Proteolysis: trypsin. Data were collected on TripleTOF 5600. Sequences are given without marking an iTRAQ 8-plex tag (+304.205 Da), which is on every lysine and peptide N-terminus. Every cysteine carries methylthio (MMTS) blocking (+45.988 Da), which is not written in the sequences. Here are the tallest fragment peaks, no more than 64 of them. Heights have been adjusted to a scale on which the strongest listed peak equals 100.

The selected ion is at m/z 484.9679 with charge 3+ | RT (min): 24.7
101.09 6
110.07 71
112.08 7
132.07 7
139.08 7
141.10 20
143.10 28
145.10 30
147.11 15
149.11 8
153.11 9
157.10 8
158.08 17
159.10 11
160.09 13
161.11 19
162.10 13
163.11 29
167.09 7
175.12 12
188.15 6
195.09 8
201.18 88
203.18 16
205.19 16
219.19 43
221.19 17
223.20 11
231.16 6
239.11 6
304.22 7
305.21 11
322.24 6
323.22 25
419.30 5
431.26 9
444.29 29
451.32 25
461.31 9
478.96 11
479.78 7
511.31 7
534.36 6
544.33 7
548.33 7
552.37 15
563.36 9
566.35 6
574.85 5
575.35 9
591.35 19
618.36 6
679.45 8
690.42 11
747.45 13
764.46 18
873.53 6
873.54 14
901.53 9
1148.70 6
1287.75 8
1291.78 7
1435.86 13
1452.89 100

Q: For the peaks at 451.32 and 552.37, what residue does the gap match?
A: The spacing of 101.05 matches threonine (T), whose residue mass is 101.05.

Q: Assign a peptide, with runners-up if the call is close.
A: RFVGHTK
Reliability: highly likely

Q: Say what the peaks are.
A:
y1	451.32
y2	552.37
b1	461.31
b1++	231.16
b4	764.46
b5	901.53
y2-H2O	534.36
b2-NH3	591.35
b3-NH3	690.42
b4-NH3	747.45
a3	679.45
a5	873.53
parent-H2O+++	478.96
parent	1452.89
immonium H	110.07
whole tag	305.21

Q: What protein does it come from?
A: Small ribosomal subunit protein RACK1 (RACK1, P63244), residues 100 to 106.

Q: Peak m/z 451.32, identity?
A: At m/z 451.32: y1, corresponding to the last residue (K), charge 1+.